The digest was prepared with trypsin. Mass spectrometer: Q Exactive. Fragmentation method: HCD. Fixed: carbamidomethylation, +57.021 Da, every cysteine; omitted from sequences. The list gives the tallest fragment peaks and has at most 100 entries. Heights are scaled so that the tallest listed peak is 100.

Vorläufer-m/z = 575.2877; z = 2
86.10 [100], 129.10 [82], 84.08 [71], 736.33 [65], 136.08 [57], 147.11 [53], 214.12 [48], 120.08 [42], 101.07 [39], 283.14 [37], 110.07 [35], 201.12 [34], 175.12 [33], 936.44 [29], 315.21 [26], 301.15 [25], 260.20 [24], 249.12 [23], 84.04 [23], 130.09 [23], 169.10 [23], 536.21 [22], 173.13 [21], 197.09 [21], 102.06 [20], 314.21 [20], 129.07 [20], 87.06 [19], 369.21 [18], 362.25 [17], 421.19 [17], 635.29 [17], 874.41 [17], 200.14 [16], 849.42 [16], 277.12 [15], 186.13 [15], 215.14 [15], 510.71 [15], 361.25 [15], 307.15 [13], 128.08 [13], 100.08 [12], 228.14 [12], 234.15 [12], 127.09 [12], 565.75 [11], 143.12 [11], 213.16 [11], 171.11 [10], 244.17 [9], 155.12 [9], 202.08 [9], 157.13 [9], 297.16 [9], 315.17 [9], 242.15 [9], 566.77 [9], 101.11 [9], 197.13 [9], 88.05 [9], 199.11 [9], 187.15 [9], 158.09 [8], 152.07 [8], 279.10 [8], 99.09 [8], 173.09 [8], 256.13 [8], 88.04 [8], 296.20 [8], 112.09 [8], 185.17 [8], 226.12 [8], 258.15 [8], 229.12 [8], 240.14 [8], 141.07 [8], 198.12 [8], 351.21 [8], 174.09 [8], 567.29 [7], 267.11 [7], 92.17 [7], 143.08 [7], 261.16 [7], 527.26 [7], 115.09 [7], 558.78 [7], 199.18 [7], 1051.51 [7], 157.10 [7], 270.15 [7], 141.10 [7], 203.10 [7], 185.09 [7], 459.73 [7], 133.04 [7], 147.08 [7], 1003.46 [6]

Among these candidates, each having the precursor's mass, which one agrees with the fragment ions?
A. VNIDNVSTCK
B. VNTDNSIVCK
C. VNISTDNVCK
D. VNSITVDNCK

Select D (VNSITVDNCK). b and y ions that find a matching peak: 5 for A, 6 for B, 7 for C and 11 for D.

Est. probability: 99%
Fragment ions:
y1: 147.11
y2: 307.15
y3: 421.19
y4: 536.21
y5: 635.29
y6: 736.33
y7: 849.42
y8: 936.44
b2: 214.12
b3: 301.15
b9: 1003.46
y1-H2O: 129.10
y1-NH3: 130.09
y8-H2O++: 459.73
b2-NH3: 197.09
b3-H2O: 283.14
a2: 186.13
precursor-NH3++: 566.77
internal ITV-H2O: 296.20
internal ITV: 314.21
K-NH3 immonium: 84.08
L/I immonium: 86.10
N immonium: 87.06
D immonium: 88.04
K immonium: 101.11
C(cam) immonium: 133.04